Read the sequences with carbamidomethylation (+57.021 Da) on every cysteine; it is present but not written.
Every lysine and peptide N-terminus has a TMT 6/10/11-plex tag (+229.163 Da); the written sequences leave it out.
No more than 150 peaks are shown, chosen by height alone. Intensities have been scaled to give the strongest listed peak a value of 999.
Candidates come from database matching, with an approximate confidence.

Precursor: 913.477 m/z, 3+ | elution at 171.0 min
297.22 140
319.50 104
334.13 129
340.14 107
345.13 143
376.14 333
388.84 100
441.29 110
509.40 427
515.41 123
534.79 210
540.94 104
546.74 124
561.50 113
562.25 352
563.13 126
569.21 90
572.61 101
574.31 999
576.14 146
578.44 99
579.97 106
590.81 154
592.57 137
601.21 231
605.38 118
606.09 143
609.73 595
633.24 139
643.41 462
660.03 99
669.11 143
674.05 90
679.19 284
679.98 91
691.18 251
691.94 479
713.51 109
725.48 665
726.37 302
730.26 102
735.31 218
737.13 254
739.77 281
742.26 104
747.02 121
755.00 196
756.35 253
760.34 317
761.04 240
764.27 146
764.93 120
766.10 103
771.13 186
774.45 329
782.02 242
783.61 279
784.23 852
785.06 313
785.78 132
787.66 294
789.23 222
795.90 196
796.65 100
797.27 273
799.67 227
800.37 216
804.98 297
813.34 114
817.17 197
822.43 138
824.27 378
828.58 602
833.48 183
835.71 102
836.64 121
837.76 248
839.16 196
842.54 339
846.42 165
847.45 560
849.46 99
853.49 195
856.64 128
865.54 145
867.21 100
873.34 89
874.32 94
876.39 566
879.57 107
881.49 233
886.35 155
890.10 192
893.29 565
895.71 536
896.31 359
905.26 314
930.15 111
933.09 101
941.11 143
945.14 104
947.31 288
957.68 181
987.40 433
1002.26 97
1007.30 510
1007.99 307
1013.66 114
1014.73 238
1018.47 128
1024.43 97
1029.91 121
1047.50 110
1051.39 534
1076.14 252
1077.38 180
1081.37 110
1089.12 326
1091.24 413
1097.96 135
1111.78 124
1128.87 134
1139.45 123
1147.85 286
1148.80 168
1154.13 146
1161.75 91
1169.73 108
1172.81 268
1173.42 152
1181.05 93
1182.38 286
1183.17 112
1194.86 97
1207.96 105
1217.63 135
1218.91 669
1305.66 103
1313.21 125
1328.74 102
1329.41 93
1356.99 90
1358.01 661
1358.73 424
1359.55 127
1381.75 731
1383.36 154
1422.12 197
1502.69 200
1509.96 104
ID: ACLSPFLEAYPLCYVYWK
Assignment confidence: 0.99
Modified residues: only the fixed ones
Molecular formula: C126[13C]8H194N24[15N]2O31S2
Matched intensity: 20%
Cleavages seen: 9 of 17
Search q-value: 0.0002
Observed mass: 2737.409 Da
Identified fragments: 376.14 -> y(1) | 562.25 -> y(2) | 563.13 -> y(2) M+1 | 574.31 -> b(3) | 609.73 -> b(9) 2+ | 725.48 -> y(3) | 726.37 -> y(3) M+1 | 761.04 -> y(9) 2+ | 824.27 -> y(4) | 876.39 -> b(13) 2+ | 987.40 -> y(5) | 1007.30 -> b(15) 2+ | 1018.47 -> b(7) | 1089.12 -> b(16) 2+ | 1381.75 -> b(10)

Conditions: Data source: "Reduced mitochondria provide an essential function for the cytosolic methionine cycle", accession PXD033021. The sample analysed here came from Paratrimastix pyriformis. The protease used was trypsin. Measured on Orbitrap Fusion (CID). Fragments were measured at unit resolution, so match them within 0.5 m/z.